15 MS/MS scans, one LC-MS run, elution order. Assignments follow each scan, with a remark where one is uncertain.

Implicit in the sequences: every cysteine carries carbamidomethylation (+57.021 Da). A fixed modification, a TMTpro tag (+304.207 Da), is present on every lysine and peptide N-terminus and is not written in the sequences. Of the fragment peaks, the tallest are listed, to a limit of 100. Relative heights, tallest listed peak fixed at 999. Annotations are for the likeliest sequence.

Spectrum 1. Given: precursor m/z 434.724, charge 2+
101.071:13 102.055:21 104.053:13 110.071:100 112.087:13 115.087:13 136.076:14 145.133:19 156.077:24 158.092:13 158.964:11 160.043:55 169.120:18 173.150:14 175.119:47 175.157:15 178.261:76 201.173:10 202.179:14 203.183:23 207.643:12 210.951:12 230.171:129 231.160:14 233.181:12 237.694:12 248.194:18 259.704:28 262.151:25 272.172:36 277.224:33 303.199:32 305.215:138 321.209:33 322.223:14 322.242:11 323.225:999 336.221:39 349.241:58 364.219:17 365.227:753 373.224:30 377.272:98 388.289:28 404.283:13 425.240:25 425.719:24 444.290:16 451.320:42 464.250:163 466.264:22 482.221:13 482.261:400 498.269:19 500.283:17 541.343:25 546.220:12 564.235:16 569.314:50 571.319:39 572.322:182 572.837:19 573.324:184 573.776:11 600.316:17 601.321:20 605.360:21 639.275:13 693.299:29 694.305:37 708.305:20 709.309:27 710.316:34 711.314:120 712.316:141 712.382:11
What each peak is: -
Putative peptide: no confident match
Precursor neutral mass: 867.433 Da

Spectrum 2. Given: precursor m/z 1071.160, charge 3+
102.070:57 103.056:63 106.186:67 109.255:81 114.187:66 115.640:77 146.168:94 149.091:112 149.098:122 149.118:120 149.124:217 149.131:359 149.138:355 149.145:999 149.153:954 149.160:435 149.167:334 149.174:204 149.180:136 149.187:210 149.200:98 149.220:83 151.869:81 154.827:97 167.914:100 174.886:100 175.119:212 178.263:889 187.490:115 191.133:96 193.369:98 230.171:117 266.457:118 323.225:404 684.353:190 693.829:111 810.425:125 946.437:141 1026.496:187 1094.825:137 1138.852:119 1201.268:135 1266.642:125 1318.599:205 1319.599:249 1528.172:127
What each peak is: -
Putative peptide: unidentified
Precursor neutral mass: 3210.458 Da

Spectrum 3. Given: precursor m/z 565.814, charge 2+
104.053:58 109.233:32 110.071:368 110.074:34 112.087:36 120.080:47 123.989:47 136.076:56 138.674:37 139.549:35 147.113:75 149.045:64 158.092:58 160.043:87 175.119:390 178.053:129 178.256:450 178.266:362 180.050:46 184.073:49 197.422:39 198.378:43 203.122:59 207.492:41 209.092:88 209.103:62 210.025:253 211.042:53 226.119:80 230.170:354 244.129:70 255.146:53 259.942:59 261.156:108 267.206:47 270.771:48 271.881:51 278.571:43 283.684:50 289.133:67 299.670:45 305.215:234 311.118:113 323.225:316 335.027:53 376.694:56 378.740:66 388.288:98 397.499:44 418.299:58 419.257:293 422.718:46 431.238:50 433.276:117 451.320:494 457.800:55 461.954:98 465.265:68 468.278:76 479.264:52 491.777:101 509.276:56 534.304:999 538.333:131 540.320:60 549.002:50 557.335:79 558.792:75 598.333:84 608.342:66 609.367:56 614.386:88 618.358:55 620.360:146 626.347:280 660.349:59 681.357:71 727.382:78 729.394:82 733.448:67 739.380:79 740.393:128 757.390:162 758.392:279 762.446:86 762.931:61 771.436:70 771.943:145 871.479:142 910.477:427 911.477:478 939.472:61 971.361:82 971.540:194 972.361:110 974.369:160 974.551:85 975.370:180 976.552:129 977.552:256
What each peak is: -
Putative peptide: unidentified
Precursor neutral mass: 1129.613 Da

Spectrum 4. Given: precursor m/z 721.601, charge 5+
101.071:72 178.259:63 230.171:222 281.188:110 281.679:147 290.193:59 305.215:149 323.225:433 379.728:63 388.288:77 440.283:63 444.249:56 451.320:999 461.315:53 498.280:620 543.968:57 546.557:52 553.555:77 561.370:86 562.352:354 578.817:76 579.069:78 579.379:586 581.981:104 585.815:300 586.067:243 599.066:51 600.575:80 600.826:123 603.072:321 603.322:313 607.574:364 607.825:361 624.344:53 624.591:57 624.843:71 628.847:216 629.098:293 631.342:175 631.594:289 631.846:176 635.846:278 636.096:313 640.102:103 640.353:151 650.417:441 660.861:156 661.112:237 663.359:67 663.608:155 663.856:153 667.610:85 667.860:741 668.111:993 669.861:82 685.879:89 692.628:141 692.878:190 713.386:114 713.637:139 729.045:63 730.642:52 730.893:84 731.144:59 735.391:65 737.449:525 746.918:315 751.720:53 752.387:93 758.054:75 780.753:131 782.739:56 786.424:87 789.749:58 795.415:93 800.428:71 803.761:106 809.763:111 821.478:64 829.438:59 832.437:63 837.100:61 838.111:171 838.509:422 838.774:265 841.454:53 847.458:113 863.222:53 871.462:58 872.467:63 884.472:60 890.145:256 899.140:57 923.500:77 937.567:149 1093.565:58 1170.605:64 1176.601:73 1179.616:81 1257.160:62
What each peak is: -
Putative peptide: no reliable match
Precursor neutral mass: 3602.969 Da

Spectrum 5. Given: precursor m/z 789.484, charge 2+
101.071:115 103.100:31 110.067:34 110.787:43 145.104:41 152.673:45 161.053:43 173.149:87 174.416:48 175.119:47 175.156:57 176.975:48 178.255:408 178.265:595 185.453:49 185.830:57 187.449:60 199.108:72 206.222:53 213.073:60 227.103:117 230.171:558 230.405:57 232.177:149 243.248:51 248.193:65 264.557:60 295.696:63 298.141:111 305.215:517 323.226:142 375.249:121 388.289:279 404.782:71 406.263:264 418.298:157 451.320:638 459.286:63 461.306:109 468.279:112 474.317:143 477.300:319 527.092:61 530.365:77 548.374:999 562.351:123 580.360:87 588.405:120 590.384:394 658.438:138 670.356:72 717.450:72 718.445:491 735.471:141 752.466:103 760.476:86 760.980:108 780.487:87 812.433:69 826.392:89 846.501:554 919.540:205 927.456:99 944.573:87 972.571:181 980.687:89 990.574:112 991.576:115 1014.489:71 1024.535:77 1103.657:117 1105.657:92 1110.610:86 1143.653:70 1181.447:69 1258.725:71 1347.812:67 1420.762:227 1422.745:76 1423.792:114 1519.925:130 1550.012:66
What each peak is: -
Putative peptide: no peptide assigned
Precursor neutral mass: 1576.953 Da

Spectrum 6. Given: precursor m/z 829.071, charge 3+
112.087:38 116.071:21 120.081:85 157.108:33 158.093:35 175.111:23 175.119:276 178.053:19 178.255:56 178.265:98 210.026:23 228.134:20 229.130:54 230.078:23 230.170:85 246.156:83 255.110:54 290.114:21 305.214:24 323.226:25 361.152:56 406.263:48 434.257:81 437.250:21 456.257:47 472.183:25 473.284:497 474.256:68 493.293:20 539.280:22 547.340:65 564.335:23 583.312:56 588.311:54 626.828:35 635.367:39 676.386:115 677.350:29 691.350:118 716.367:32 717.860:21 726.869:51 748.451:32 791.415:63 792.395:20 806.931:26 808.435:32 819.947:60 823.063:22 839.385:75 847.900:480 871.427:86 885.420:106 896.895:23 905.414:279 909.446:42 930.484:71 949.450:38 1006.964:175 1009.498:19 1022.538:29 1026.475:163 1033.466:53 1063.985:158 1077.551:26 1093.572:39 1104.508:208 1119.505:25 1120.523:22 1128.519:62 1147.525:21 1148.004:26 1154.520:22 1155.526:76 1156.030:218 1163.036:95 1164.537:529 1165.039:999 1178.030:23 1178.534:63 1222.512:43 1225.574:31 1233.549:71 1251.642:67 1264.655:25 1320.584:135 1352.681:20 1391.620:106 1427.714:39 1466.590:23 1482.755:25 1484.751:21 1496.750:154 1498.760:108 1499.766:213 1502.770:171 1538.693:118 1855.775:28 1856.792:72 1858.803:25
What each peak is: -
Putative peptide: no confident match
Precursor neutral mass: 2484.191 Da
Some peaks fit a peptide that may have been co-isolated: TSAALSTMGSAISR/2 at m/z 828.95, with 175.119 is y1 | 493.293 is b2 | 564.335 is b3 | 635.367 is b4 | 748.451 is b5 | 909.446 is y9 | 1093.572 is y11 | 1251.642 is y13

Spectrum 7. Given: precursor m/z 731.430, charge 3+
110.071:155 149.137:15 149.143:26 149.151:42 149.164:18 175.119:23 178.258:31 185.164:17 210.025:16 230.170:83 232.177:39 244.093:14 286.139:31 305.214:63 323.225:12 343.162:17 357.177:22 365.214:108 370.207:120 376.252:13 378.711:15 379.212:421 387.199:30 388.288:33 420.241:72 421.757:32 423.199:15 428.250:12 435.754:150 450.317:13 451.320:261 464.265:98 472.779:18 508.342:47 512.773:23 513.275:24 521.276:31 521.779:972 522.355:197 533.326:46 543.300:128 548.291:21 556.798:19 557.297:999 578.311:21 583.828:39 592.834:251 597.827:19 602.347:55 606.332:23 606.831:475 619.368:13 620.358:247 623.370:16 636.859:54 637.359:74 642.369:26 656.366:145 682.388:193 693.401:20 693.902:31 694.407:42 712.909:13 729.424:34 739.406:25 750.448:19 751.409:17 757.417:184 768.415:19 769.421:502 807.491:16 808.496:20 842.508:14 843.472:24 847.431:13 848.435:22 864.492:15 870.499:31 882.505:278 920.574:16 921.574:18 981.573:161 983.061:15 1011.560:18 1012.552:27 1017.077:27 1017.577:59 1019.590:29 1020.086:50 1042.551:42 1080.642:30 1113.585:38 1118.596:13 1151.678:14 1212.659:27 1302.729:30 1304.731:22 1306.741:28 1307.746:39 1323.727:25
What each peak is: 451.320 is y1 +K | 508.342 is y2 +G | 623.370 is y3 +D | 694.407 is y4 +A | 807.491 is y5 +I | 920.574 is y6 +I | 376.252 is b1 +A | 578.311 is b3 +SD | 636.859 is b6++ +KFD | 693.401 is b7++ +I | 305.214 is whole tag | 637.359 is b6++ isotope | 693.902 is b7++ isotope | 921.574 is y6 isotope
Putative peptide: ASDKFDIIADGK
Estimated probability: 0.90
Calculated monoisotopic mass: 2191.2670 Da | Explained intensity: 8% | Cleavages seen: 8 of 11 | Taxon: Mus musculus | Precursor neutral mass: 2191.268 Da

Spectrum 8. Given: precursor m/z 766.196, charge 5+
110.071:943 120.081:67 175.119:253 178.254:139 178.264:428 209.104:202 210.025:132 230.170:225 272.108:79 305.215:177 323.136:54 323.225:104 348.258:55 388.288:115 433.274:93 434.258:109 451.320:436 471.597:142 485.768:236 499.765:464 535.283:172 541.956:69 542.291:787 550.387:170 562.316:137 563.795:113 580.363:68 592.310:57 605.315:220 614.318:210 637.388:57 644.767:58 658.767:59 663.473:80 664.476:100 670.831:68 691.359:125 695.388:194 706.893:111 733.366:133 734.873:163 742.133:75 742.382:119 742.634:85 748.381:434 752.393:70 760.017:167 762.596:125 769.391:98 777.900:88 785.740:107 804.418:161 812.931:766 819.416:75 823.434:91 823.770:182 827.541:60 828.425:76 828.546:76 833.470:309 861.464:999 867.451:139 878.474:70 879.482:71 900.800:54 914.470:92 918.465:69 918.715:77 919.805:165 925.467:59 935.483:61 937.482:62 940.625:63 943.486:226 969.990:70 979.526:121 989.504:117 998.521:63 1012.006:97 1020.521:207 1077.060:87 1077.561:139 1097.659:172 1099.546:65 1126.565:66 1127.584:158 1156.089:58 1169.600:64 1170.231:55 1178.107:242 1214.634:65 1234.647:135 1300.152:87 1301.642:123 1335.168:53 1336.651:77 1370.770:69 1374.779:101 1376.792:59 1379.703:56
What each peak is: -
Putative peptide: unidentified
Precursor neutral mass: 3825.944 Da

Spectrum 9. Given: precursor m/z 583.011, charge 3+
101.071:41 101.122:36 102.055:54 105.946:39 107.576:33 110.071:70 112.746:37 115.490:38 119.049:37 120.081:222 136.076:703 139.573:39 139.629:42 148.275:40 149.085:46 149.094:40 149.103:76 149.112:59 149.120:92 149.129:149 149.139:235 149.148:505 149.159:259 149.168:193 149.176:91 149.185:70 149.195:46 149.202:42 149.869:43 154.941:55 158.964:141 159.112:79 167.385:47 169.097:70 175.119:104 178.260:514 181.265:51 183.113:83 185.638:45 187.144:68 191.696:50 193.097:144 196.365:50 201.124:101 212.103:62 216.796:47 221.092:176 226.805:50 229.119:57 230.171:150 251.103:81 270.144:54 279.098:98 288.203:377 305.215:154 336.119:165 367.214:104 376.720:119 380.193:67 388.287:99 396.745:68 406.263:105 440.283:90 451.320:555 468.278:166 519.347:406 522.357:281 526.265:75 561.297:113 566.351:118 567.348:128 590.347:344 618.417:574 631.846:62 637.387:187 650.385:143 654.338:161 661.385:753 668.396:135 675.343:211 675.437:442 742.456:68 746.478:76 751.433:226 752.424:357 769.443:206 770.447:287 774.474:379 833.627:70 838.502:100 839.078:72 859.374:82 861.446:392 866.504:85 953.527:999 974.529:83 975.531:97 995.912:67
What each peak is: 451.320 is y1 +K | 522.357 is y2 +A | 637.387 is y3 +D | 468.278 is b1 +Y | 567.348 is b2 +V | 668.396 is b3 +T | 769.443 is b4 +T | 650.385 is b3-H2O | 751.433 is b4-H2O | 440.283 is a1 | 136.076 is imm. Y | 305.215 is whole tag
Putative peptide: YVTTILDDAK
Estimated probability: 0.95
Calculated monoisotopic mass: 1746.0060 Da | Explained intensity: 19% | Cleavages seen: 7 of 9 | Precursor neutral mass: 1746.011 Da
Likely interfering peptide: LGDAILSVNGTDLR/3 at m/z 583.34, with 175.119 is y1 | 288.203 is y2 | 561.297 is y5 | 590.347 is b3 | 661.385 is b4 | 675.343 is y6 | 774.474 is b5 | 861.446 is y8 | 974.529 is y9

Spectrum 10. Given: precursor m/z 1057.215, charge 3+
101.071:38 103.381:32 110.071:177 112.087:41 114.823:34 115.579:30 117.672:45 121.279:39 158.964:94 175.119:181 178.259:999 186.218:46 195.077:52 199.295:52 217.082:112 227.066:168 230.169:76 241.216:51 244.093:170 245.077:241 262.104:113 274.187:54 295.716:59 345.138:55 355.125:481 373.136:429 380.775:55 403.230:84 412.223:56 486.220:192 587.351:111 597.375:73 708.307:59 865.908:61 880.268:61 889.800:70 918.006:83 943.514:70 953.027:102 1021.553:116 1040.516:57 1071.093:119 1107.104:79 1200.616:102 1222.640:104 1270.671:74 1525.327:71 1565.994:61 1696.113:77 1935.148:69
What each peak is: -
Putative peptide: no reliable match
Precursor neutral mass: 3168.623 Da

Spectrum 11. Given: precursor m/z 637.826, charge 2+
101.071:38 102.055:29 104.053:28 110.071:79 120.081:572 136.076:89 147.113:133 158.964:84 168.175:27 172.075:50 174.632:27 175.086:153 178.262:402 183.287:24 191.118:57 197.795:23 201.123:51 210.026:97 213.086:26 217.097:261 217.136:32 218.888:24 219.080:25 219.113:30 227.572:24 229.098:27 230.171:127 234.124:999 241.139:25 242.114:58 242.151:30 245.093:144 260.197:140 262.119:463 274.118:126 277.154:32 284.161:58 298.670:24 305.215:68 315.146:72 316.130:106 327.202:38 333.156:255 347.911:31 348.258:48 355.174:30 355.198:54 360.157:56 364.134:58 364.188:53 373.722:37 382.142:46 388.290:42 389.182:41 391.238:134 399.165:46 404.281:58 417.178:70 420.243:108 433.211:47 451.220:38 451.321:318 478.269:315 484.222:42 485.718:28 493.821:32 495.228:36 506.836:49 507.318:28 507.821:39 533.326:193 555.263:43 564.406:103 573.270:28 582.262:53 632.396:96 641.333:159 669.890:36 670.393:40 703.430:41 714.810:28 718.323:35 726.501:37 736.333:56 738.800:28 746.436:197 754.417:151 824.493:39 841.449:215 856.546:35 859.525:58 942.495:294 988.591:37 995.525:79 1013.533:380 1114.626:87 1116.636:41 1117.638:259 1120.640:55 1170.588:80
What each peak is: -
Putative peptide: no confident match
Precursor neutral mass: 1273.637 Da

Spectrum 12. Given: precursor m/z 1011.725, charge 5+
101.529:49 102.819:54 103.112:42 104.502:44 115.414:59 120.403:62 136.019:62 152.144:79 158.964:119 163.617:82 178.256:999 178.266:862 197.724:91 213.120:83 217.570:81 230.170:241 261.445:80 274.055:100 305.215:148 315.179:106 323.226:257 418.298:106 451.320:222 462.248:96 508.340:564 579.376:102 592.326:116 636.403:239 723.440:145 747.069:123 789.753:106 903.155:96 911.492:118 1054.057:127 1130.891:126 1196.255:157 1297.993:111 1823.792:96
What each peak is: -
Putative peptide: no peptide assigned
Precursor neutral mass: 5053.589 Da

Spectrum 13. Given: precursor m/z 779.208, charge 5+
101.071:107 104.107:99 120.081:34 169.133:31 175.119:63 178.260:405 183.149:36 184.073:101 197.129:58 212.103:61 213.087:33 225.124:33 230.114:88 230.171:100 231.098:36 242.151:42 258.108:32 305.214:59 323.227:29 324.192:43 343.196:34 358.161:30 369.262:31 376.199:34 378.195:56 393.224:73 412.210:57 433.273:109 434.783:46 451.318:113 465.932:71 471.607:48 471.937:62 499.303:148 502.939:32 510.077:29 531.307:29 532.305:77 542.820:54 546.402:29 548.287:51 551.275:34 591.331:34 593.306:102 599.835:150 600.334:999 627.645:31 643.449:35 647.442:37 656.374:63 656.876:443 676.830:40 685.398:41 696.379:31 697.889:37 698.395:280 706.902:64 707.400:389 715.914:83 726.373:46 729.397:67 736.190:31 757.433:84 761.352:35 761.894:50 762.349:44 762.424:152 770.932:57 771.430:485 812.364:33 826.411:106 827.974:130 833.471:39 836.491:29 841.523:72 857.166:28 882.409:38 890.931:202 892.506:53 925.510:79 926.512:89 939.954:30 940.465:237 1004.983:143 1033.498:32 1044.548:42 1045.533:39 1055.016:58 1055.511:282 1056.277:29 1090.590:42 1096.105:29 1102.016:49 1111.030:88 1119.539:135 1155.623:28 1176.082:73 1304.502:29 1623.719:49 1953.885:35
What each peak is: -
Putative peptide: no reliable match
Precursor neutral mass: 3891.004 Da

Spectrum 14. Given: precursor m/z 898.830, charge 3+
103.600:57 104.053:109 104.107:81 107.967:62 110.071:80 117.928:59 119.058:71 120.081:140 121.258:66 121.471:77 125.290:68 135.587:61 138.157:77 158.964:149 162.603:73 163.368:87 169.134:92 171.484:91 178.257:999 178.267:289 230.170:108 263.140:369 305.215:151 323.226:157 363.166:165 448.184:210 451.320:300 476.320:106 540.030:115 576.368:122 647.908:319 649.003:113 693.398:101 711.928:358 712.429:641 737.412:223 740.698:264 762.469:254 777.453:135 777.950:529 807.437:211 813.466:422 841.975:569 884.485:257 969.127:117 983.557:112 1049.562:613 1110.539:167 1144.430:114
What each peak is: -
Putative peptide: unidentified
Precursor neutral mass: 2693.468 Da

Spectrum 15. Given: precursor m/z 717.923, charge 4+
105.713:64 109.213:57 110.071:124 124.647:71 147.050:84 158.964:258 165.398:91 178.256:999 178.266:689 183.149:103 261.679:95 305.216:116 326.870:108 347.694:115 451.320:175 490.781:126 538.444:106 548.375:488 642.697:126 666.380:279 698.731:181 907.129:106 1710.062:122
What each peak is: -
Putative peptide: unidentified
Precursor neutral mass: 2867.663 Da

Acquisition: Organism: Mus musculus. Recorded for this sample: material: heart. Proteins were proteolysed with trypsin. Recorded with HCD fragmentation (instrument: Orbitrap Fusion Lumos).